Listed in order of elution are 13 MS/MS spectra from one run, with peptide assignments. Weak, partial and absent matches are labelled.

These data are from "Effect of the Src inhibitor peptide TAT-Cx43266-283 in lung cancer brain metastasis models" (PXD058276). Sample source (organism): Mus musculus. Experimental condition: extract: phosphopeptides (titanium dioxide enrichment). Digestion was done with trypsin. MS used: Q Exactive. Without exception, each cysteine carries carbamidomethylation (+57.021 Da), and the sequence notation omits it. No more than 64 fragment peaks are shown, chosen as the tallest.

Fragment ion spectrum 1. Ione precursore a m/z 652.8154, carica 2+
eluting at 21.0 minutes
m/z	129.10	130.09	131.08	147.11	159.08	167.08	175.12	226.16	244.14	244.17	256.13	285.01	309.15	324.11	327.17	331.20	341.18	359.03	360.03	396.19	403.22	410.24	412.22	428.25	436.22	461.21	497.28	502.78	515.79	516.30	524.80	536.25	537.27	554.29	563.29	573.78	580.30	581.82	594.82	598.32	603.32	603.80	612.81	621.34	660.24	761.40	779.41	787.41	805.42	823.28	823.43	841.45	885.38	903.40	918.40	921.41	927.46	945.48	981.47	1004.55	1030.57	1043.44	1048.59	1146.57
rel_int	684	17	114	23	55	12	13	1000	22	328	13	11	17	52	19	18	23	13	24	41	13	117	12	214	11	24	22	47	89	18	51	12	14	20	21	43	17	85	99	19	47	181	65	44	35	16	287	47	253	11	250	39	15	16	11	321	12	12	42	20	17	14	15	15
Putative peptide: unknown

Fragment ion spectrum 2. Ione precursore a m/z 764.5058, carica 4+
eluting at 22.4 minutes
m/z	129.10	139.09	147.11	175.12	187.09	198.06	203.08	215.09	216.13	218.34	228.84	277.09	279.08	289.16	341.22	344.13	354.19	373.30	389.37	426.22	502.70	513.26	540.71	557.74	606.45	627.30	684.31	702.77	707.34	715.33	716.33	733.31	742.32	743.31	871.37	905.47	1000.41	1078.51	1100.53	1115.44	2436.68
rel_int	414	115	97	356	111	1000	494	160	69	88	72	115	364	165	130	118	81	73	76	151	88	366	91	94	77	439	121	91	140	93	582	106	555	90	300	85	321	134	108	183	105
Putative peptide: no confident match

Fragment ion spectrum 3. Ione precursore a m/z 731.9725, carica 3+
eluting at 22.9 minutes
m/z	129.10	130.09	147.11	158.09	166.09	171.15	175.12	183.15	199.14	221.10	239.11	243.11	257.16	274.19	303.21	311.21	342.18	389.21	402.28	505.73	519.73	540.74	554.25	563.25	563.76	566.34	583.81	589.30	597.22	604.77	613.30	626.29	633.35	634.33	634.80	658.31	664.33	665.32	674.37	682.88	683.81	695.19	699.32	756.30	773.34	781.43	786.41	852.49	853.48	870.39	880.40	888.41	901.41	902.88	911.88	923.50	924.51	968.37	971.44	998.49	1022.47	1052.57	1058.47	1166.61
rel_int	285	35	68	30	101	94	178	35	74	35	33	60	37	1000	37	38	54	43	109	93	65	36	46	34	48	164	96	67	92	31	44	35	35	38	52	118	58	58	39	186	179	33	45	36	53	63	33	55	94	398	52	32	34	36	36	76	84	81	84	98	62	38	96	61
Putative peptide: unidentified

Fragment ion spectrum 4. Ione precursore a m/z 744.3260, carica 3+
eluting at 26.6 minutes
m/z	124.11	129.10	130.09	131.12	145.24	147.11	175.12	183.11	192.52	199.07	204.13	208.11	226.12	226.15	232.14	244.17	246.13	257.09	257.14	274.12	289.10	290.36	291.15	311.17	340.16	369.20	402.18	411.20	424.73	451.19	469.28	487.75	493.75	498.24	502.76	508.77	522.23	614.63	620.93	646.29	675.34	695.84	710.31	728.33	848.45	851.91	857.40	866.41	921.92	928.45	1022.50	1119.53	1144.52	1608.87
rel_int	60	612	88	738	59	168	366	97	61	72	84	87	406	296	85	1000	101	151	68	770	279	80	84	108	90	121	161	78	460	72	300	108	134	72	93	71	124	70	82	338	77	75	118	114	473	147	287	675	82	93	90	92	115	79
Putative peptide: LCQPQNATTDSS[Phospho]PPREHGR
Estimated probability: 85%
Competing matches: LCQPQNATTDS[Phospho]SPPREHGR [10%]
The fragments leave the site open.
Peak labels (first sequence): 175.12 -> y1+ | 232.14 -> y2+ | 369.20 -> y3+ | 498.24 -> y4+ | 848.45 -> y7+ | 424.73 -> y7++ | 710.31 -> y12++ | 274.12 -> b2+ | 402.18 -> b3+ | 502.76 -> y9-H3PO4++ | 1119.53 -> y10-H3PO4+ | 866.41 -> y16-H3PO4++ | 246.13 -> a2+ | 340.16 -> PQN internal

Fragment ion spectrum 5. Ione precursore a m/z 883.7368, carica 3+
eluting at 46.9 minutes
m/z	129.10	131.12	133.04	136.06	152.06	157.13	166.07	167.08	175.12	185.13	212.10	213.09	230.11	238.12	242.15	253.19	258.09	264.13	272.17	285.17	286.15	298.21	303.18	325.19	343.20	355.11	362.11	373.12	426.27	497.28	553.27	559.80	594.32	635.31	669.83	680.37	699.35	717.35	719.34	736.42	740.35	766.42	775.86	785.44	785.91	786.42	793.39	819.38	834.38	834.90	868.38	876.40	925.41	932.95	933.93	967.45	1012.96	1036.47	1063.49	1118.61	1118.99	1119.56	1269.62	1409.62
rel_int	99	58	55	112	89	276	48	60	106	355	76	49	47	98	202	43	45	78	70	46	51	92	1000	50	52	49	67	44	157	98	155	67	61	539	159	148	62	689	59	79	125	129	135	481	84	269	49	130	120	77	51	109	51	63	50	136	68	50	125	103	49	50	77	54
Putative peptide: ALIQTCLNSPDS[Phospho]PPRSDPTTDQR
Estimated probability: 99%
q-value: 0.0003
Peak labels: 175.12 -> y1+ | 303.18 -> y2+ | 717.35 -> y6+ | 1269.62 -> y11+ | 635.31 -> y11++ | 185.13 -> b2+ | 298.21 -> b3+ | 426.27 -> b4+ | 285.17 -> y2-H2O+ | 286.15 -> y2-NH3+ | 699.35 -> y6-H2O+ | 669.83 -> y12-H3PO4++ | 775.86 -> y14-H3PO4++ | 819.38 -> y15-H3PO4++ | 876.40 -> y16-H3PO4++ | 932.95 -> y17-H3PO4++ | 1012.96 -> y18-H3PO4++ | 1063.49 -> y19-H3PO4++ | 157.13 -> a2+ | 212.10 -> QT-H2O internal | 213.09 -> PD internal | 230.11 -> QT internal | 242.15 -> IQ internal | 325.19 -> IQT-H2O internal | 343.20 -> IQT internal | 362.11 -> S[Phospho]PP internal | 553.27 -> PPRSD internal | 133.04 -> imm C(cam)

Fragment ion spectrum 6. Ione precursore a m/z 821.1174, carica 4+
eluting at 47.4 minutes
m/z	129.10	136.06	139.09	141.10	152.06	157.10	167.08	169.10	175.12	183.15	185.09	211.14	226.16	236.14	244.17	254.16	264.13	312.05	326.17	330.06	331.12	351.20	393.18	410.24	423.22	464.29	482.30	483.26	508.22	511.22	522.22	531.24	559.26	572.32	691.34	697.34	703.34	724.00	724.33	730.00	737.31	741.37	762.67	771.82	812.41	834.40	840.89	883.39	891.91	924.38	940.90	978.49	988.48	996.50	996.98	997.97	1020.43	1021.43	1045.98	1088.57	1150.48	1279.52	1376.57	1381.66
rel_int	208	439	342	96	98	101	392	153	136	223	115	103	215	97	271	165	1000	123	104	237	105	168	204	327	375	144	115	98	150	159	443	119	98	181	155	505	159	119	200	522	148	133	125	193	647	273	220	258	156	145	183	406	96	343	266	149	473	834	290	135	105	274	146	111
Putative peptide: no confident match

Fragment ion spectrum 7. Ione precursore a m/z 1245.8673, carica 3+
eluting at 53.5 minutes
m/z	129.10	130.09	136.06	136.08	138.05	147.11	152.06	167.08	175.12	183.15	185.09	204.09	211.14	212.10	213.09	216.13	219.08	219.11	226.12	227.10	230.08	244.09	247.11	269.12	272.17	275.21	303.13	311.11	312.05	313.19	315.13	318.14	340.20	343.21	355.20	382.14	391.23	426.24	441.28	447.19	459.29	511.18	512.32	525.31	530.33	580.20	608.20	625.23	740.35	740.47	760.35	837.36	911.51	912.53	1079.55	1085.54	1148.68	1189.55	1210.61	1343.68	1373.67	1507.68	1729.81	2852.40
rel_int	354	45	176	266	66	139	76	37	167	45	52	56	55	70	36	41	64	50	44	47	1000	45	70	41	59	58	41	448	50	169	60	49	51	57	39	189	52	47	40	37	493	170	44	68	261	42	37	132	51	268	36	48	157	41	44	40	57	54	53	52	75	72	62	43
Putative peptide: YM[Oxidation]AENPTAGVVQEEEEDNLEYDS[Phospho]DGNPIAPSKK
Estimated probability: 90%
Peak labels: 147.11 -> y1+ | 275.21 -> y2+ | 459.29 -> y4+ | 530.33 -> y5+ | 740.47 -> y7+ | 311.11 -> b2+ | 382.14 -> b3+ | 511.18 -> b4+ | 625.23 -> b5+ | 129.10 -> y1-H2O+ | 130.09 -> y1-NH3+ | 441.28 -> y4-H2O+ | 512.32 -> y5-H2O+ | 1210.61 -> y12-H3PO4+ | 1373.67 -> y13-H3PO4+ | 247.11 -> b2-CH4SO+ | 318.14 -> b3-CH4SO+ | 447.19 -> b4-CH4SO+ | 608.20 -> b5-NH3+ | 167.08 -> PS-H2O internal | 183.15 -> PI-CO internal | 185.09 -> PS internal | 211.14 -> PI internal | 212.10 -> NP internal | 216.13 -> SK internal | 219.08 -> M[Oxidation]A internal | 244.09 -> EN internal | 269.12 -> GNP internal | 313.19 -> PSK internal | 315.13 -> AEN internal | 426.24 -> PTAGV internal | 136.08 -> imm Y

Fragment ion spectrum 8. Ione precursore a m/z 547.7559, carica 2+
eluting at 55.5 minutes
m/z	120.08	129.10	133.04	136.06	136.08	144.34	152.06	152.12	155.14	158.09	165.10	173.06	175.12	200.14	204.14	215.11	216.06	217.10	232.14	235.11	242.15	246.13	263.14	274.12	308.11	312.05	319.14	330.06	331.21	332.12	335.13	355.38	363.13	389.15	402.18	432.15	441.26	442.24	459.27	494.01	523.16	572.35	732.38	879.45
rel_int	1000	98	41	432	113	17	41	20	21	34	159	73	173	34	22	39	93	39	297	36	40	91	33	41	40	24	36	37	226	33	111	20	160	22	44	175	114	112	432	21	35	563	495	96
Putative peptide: unidentified

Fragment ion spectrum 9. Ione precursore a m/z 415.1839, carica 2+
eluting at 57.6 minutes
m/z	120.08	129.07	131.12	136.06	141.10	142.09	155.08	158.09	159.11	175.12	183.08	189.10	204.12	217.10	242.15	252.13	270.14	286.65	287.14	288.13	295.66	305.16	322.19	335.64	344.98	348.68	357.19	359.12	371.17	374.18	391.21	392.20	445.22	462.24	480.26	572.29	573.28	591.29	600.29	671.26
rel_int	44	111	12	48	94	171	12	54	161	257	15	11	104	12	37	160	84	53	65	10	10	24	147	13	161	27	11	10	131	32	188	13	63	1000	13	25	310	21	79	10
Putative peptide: no confident match

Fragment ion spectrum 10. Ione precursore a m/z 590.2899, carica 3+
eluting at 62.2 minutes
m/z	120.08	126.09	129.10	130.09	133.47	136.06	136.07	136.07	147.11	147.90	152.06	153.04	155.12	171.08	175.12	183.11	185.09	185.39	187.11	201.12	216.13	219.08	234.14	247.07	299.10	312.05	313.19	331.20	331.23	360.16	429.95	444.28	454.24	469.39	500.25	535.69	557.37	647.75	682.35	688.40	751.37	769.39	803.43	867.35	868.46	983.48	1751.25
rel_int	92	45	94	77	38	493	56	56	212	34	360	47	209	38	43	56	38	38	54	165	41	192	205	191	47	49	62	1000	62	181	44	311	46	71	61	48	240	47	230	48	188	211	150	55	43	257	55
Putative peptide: S[Phospho]LDRLDSVDMLLPSK
Estimated probability: 98%
Peak labels: 147.11 -> y1+ | 234.14 -> y2+ | 331.20 -> y3+ | 444.28 -> y4+ | 557.37 -> y5+ | 688.40 -> y6+ | 803.43 -> y7+ | 867.35 -> b7+ | 129.10 -> y1-H2O+ | 130.09 -> y1-NH3+ | 216.13 -> y2-H2O+ | 313.19 -> y3-H2O+ | 183.11 -> b2-H3PO4+ | 454.24 -> b4-H3PO4+ | 682.35 -> b6-H3PO4+ | 769.39 -> b7-H3PO4+ | 983.48 -> b9-H3PO4+ | 185.09 -> PS internal | 187.11 -> SV internal | 219.08 -> DM-CO internal | 247.07 -> DM internal | 360.16 -> DML internal

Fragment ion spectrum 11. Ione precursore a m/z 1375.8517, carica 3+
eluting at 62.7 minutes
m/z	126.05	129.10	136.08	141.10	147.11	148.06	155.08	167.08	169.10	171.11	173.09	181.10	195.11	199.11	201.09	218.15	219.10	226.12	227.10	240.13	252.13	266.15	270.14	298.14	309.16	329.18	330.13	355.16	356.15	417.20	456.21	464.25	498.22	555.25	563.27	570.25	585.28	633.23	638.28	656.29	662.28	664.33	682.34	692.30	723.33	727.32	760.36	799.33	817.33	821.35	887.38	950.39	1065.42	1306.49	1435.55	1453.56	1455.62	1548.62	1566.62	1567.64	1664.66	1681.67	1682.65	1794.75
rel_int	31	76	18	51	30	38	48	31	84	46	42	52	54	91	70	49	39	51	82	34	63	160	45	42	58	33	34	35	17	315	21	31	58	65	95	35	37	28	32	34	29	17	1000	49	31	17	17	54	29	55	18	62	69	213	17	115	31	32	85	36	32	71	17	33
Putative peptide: no reliable match

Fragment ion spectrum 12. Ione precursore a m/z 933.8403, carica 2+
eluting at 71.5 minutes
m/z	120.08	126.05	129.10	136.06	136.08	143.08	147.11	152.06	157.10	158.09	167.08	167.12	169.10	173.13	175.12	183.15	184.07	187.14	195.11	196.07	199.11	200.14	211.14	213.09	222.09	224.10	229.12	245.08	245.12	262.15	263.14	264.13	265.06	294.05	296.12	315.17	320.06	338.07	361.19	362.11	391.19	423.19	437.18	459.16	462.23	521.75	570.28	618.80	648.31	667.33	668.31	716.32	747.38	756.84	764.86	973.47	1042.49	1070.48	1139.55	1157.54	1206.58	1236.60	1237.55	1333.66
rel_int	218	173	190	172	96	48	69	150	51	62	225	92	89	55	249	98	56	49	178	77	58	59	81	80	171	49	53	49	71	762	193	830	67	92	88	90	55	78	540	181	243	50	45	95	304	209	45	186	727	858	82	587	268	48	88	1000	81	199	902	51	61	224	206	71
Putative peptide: unknown

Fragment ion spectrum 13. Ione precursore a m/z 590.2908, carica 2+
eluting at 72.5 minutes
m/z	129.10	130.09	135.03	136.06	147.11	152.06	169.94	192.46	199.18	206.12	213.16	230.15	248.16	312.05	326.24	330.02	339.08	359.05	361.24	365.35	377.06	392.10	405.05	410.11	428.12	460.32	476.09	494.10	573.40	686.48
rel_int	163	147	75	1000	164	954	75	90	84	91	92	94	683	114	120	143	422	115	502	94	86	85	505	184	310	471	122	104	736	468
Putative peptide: unknown